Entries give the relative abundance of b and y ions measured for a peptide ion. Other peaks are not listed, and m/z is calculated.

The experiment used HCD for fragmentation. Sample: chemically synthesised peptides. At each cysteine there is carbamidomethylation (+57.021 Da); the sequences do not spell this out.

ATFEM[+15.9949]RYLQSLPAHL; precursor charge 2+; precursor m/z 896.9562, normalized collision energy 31
173.092 1 b(2)
269.161 100 y(2)
340.198 10 y(3)
437.251 97 y(4)
514.747 1 b(8)^2
550.335 7 y(5)
578.776 4 b(9)^2
622.292 6 b(10)^2
637.367 7 y(6)
737.380 2 y(12)^2
752.340 2 b(6)
765.425 3 y(7)
831.409 10 b(14)^2
878.509 2 y(8)
1028.487 6 b(8)
1041.573 2 y(9)
1156.546 5 b(9)
1243.578 7 b(10)
1356.662 29 b(11)
1524.752 15 b(13)

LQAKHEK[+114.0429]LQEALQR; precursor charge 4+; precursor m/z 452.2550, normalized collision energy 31
175.119 20 y(1)
208.634 7 y(3)^2
242.150 28 b(2)
289.674 1 b(5)^2
303.178 67 y(2)
313.187 4 b(3)
354.195 2 b(6)^2
354.873 2 b(8)^3
397.560 2 b(9)^3
410.226 3 y(9)^3
416.262 100 y(3)
440.574 4 b(10)^3
475.264 10 b(7)^2
487.299 54 y(4)
522.290 10 y(12)^3
531.806 8 b(8)^2
550.315 2 y(8)^2
564.976 2 y(13)^3
595.836 16 b(9)^2
616.341 30 y(5)
660.357 14 b(10)^2
695.875 10 b(11)^2
707.383 5 b(6)
744.400 6 y(6)
857.484 3 y(7)
949.521 3 b(7)

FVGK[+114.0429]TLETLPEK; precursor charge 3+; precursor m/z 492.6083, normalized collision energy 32
147.113 14 y(1)
187.108 1 y(3)^2
247.144 15 b(2)
276.155 6 y(2)
304.166 1 b(3)
373.208 100 y(3)
486.292 15 y(4)
546.303 2 b(4)
586.830 3 y(9)^2
587.340 20 y(5)
615.340 3 y(10)^2
647.351 3 b(5)
716.383 21 y(6)
760.435 2 b(6)
829.467 10 y(7)
889.478 1 b(7)
930.514 16 y(8)

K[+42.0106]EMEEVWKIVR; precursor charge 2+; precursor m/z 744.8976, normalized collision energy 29
175.119 48 y(1)
274.187 20 y(2)
300.155 83 b(2)
387.271 18 y(3)
431.196 14 b(3)
515.366 18 y(4)
595.324 52 y(9)^2
701.446 67 y(5)
800.514 19 y(6)
929.557 52 y(7)
1058.599 65 y(8)
1189.640 100 y(9)
1318.682 24 y(10)